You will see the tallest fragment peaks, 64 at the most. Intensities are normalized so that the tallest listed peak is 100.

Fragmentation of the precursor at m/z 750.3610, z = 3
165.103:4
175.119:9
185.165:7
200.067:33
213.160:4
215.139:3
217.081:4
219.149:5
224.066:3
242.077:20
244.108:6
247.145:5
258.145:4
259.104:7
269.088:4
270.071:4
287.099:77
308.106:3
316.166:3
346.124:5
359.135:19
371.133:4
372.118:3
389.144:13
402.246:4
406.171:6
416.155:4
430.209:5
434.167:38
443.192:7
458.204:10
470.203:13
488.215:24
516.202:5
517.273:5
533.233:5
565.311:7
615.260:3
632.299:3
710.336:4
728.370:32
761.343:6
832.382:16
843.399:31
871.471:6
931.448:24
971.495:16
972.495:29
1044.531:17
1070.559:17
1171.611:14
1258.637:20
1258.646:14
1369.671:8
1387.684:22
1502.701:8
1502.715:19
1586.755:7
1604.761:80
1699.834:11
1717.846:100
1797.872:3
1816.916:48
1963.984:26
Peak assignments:
m/z 175.119: y1
m/z 402.246: y3
m/z 565.311: y4
m/z 728.370: y5
m/z 843.399: y6
m/z 971.495: y7
m/z 1070.559: y8
m/z 1171.611: y9
m/z 1258.646: y10
m/z 1387.684: y11
m/z 1502.715: y12
m/z 287.099: b2
m/z 434.167: b3
m/z 533.233: b4
m/z 1369.671: y11-H2O
m/z 269.088: b2-H2O
m/z 270.071: b2-NH3
m/z 416.155: b3-H2O
m/z 259.104: a2
m/z 406.171: a3
m/z 346.124: int(TDE)
Sequence: (+57.02)-DNFVITDESTVKDYYNIR [likely, 65%] or D(+57.02)NFVITDESTVKDYYNIR [unlikely, 5%] or something unlisted [unlikely, 30%]

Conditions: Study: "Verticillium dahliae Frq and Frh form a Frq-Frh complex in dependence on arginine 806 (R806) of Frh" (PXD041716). Taxon: Verticillium dahliae JR2. Experimental condition: strain: JR2; material: mycelium; medium: simulated xylem medium; time: 2 days; extract: GFP pull-down eluate. Proteins were cut into peptides with trypsin. Analysis was carried out on Q Exactive HF. Fragment m/z values are singly charged equivalents where a charge could be assigned, and as recorded otherwise.